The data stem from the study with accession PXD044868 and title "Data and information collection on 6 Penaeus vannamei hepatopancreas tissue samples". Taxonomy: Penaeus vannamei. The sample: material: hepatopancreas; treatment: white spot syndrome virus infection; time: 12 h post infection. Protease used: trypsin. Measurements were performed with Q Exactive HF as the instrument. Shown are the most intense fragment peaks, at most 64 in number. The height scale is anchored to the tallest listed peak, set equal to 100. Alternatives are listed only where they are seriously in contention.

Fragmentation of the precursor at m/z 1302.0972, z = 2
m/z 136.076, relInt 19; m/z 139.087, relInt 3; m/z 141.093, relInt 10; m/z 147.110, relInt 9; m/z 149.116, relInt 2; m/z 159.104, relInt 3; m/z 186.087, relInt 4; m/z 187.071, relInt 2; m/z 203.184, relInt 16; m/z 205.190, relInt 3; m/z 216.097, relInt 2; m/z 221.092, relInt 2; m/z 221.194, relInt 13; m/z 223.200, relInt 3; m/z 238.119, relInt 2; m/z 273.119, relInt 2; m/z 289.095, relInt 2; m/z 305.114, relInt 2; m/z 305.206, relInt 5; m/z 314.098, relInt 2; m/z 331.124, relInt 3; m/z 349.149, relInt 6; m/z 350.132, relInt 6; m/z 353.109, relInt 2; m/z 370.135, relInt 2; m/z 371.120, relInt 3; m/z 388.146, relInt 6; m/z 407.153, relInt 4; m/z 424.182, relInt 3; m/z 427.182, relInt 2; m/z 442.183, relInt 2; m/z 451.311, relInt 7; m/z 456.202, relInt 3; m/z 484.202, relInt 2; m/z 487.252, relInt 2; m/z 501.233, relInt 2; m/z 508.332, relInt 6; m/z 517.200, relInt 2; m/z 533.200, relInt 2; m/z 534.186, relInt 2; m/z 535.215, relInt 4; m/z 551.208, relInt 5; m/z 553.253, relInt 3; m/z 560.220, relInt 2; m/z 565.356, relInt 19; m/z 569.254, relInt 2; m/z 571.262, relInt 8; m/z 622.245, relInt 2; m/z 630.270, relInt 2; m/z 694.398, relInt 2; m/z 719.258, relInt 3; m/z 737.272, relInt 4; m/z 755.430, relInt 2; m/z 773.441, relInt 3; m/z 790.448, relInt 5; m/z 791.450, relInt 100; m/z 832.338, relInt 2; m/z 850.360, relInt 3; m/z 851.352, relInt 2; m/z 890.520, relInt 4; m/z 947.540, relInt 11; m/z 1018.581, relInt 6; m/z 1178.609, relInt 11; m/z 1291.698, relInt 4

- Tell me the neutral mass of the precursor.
  In daltons, 2602.180, from (m/z − 1.00728) × 2.

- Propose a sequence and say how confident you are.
  DAYGQSDIEDSMIC(cam)AGVPEGGK(itraq8) - near certain

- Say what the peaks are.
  [(791.450, "y5"), (565.356, "y3"), (136.076, "imm. Y"), (947.540, "y7"), (1178.609, "y9"), (451.311, "y1"), (350.132, "b3"), (508.332, "y2"), (1018.581, "y8"), (349.149, "internal YGQ"), (388.146, "internal GQSD"), (737.272, "b7"), (535.215, "b5"), (186.087, "internal GQ"), (1291.698, "y10"), (407.153, "b4"), (890.520, "y6"), (850.360, "b8"), (773.441, "y5-H2O"), (719.258, "b7-H2O"), (331.124, "internal QSD"), (832.338, "b8-H2O"), (622.245, "b6"), (694.398, "y4"), (289.095, "internal C(cam)AG"), (273.119, "internal GQS"), (187.071, "b2"), (221.092, "internal YG"), (216.097, "internal QS"), (517.200, "b5-H2O")]

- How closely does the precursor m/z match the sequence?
  The calculated value is m/z 1302.0990, and the resulting error is -1.4 ppm.

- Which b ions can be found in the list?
  b2, b3, b4, b5, b6, b7 and b8.